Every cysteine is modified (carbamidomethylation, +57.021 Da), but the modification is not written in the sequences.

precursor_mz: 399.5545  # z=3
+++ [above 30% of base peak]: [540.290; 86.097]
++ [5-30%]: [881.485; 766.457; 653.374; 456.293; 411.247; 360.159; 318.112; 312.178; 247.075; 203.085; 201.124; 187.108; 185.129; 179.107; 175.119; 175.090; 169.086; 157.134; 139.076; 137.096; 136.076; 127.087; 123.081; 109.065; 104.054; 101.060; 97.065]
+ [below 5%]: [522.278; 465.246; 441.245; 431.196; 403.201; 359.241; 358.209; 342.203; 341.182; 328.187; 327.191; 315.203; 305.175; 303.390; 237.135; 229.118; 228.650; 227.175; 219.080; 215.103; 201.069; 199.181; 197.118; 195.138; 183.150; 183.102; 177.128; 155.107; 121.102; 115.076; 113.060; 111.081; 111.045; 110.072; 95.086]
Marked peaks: 175.119 [y(1) +R]; 312.178 [y(2) +H]; 411.247 [y(3) +V]; 540.290 [y(4) +E]; 653.374 [y(5) +L]; 327.191 [y(5)^2]; 766.457 [y(6) +L]; 881.485 [y(7) +D]; 441.245 [y(7)^2]; 185.129 [b(2) +IA]; 431.196 [b(4) +MD]; 522.278 [y(4)-H2O]; 157.134 [a(2)]; 403.201 [a(4)]; 175.090 [internal AM-CO]; 199.181 [internal LL-CO]; 201.124 [internal DL-CO]; 203.085 [internal AM]; 219.080 [internal MD-CO]; 227.175 [internal LL]; 229.118 [internal DL]; 237.135 [internal VH]; 247.075 [internal MD]; 318.112 [internal AMD]; 342.203 [internal DLL]; 360.159 [internal MDL]; 86.097 [Imm-L/I]; 104.054 [Imm-M]; 110.072 [Imm-H]
Possible identities:
1) IAMDLLEVHR | 70%
2) MALDLLEVHR | 25%
Measured neutral mass: 1195.642 Da

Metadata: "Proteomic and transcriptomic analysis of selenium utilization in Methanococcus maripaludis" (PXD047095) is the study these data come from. Source organism: Methanococcus maripaludis. Conditions of this sample: strain: JJ (DSM 2067); genome: CP026606; material: cells; medium: McSe medium. The digest was prepared with trypsin. The instrument was Q Exactive, and the fragmentation method was HCD.